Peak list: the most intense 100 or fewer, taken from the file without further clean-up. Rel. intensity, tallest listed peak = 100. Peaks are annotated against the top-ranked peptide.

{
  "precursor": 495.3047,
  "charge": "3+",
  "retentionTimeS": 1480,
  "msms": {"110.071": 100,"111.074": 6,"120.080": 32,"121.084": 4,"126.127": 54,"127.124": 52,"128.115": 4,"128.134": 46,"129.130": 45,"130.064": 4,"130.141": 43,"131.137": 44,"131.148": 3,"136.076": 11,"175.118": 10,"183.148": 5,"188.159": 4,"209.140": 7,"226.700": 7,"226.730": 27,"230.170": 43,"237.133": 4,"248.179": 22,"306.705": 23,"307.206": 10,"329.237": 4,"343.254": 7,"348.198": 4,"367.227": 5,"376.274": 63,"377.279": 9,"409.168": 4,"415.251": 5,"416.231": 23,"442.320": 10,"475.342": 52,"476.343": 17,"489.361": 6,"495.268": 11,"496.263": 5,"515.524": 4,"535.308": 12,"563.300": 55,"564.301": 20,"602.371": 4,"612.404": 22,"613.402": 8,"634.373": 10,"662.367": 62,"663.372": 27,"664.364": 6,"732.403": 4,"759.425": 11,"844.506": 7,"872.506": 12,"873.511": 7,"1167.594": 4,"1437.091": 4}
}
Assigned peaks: {"376.274": "y1 +K(tmt)", "475.342": "y2 +V", "612.404": "y3 +H", "306.705": "y3^2", "416.231": "b2 +(tmt)-GE", "563.300": "b3 +F", "662.367": "b4 +V", "759.425": "b5 +P", "872.506": "b6 +L", "535.308": "a3", "634.373": "a4", "844.506": "a6", "209.140": "int(HV-CO)", "237.133": "int(HV)", "348.198": "int(PLH)", "110.071": "immonium H", "120.080": "immonium F", "230.170": "whole tag", "126.127": "tag reporter", "127.124": "tag reporter", "128.134": "tag reporter", "129.130": "tag reporter", "130.141": "tag reporter", "131.137": "tag reporter", "131.148": "tag reporter", "111.074": "immonium H+i", "121.084": "immonium F+i", "307.206": "y3^2+i", "377.279": "y1+i", "476.343": "y2+i", "564.301": "b3+i", "613.402": "y3+i", "663.372": "b4+i", "664.364": "b4+2i", "873.511": "b6+i"}
Top hit: (tmt)-GEFVPLHVK(tmt) [99%]
Modifications: a TMT 6/10/11-plex tag on the N-terminus and a TMT 6/10/11-plex tag on K9
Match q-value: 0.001
Neutral mass: 1482.892 Da

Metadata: The sample analysed here came from Arabidopsis thaliana. Digestion enzyme: trypsin. Acquisition: HCD on Q Exactive.